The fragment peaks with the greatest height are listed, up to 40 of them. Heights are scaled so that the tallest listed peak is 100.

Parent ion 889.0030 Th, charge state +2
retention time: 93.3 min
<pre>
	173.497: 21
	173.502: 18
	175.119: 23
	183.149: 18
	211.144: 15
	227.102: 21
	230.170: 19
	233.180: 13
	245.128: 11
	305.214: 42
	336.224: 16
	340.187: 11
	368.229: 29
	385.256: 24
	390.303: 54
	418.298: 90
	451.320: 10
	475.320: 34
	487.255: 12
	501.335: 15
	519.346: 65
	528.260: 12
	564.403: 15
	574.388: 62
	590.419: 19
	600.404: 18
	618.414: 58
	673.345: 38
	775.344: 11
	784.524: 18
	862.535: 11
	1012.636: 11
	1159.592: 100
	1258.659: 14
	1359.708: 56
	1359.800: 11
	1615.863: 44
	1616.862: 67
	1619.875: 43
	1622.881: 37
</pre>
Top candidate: [TMTpro]-ITVPFLEQC[Carbamidomethyl]PIR
ID confidence: near certain
Monoisotopic mass: 1775.9929 Da; Bonds covered: 7 of 11; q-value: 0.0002; From protein: Prolyl endopeptidase (Prep, O70196); Residues: 49-60; Taxon: Rattus norvegicus
Identified fragments: 175.119: y1, 183.149: PI-CO internal, 211.144: PI internal, 245.128: PF internal, 305.214: intact tag, 368.229: y3-NH3, 385.256: y3, 390.303: a1, 418.298: b1, 487.255: PFLE internal, 501.335: b2-H2O, 519.346: b2, 528.260: y4-NH3, 590.419: a3, 600.404: b3-H2O, 618.414: b3, 673.345: y5, 775.344: PFLEQC[Carbamidomethyl] internal, 862.535: b5, 1159.592: y9, 1258.659: y10, 1359.708: y11

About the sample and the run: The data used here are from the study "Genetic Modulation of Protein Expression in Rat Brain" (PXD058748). Organism of origin: Rattus norvegicus. Sample details: material: whole brain. Cleaved with trypsin. Fragment spectra were generated by HCD and measured on Orbitrap Fusion.